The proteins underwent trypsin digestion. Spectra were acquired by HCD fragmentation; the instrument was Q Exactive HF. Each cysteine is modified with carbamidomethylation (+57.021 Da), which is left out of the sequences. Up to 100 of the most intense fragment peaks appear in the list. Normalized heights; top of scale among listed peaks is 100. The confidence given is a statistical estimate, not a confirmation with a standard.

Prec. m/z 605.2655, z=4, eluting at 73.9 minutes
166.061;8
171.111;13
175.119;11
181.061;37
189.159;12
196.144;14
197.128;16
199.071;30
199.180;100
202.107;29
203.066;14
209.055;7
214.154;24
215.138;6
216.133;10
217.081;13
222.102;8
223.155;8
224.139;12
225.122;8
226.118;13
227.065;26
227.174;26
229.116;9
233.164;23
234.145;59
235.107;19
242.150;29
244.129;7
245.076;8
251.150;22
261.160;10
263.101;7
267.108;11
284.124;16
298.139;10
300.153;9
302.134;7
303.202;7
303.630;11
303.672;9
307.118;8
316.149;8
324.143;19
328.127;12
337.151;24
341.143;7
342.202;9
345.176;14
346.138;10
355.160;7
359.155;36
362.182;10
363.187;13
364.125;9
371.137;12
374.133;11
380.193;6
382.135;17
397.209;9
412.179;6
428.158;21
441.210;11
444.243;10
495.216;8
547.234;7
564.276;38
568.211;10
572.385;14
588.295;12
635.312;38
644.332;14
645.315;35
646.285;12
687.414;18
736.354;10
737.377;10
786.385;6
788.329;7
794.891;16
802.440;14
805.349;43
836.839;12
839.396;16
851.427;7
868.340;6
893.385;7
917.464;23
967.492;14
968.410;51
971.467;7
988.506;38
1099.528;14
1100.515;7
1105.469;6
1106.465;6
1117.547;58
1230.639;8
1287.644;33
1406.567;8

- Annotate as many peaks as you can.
  y2	234.145
y8	968.410
y7	805.349
y6	645.315
b2-H2O	227.065
internal PQE-H2O	337.151
internal HED	382.135
y3-H2O	345.176
a2	217.081
y3	363.187
y5	588.295
y13^2+	836.839
y10^2+	646.285
b3-H2O	374.133
internal LHE-H2O	362.182
y2-H2O	216.133
internal HEDW	568.211
internal HED-H2O	364.125
y11	1406.567
b2	245.076
internal LHED	495.216
y14^2+	893.385
internal PQE	355.160
y7-NH3	788.329
y9 13C	1106.465
y9	1105.469
internal LHE	380.193
internal GPQE	412.179

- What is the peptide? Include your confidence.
  EDFLQLHEDWHYCGPQESK
Match probability: 99%

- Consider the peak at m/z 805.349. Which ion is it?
  m/z 805.349, ion y7, the last 7 residues (CGPQESK), charge 1+.

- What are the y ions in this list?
  y2, y3, y5, y6, y7, y8, y9, y10, y11, y13 and y14.

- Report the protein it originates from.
  Ribonucleases P/MRP protein subunit POP1 (POP1, Q99575, Homo sapiens), residues 881 to 899.